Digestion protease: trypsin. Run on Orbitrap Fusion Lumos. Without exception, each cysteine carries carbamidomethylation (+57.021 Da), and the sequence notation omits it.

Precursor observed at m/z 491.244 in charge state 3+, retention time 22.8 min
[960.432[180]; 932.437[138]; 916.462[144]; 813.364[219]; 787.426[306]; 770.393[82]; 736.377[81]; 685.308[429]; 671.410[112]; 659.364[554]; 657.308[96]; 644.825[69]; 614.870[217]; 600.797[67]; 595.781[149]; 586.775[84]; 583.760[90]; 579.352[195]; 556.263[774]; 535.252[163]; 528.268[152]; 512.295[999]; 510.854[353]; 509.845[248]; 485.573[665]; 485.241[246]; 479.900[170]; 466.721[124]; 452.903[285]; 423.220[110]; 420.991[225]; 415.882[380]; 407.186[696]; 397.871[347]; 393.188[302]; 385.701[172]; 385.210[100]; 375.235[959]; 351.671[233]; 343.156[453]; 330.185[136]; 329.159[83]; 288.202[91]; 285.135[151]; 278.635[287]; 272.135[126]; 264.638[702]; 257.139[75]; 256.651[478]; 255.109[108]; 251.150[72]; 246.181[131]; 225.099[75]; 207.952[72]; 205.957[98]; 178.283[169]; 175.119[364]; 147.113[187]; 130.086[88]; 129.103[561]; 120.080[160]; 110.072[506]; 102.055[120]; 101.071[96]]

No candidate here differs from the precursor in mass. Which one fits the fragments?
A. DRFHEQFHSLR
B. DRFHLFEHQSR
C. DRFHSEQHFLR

A - DRFHEQFHSLR. Tally of matched b and y ions: 18 for A, 6 for B and 7 for C.

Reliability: almost certain, 99%
Labelled peaks:
- 101.071: imm Q
- 102.055: imm E
- 110.072: imm H
- 120.080: imm F
- 175.119: y1
- 225.099: HS internal
- 255.109: b2-NH3
- 256.651: y4++
- 257.139: FH-CO internal
- 272.135: b2
- 278.635: b4++
- 285.135: FH internal
- 288.202: y2
- 330.185: y5++
- 343.156: b5++
- 375.235: y3
- 385.210: y6-H2O++
- 385.701: y6-NH3++
- 407.186: b6++
- 452.903: y10+++
- 485.241: parent-H2O+++
- 485.573: parent-NH3+++
- 512.295: y4
- 528.268: a4
- 556.263: b4
- 583.760: b9-H2O++
- 600.797: y9++
- 657.308: a5
- 659.364: y5
- 685.308: b5
- 770.393: y6-NH3
- 787.426: y6
- 813.364: b6
- 916.462: y7
- 932.437: a7
- 960.432: b7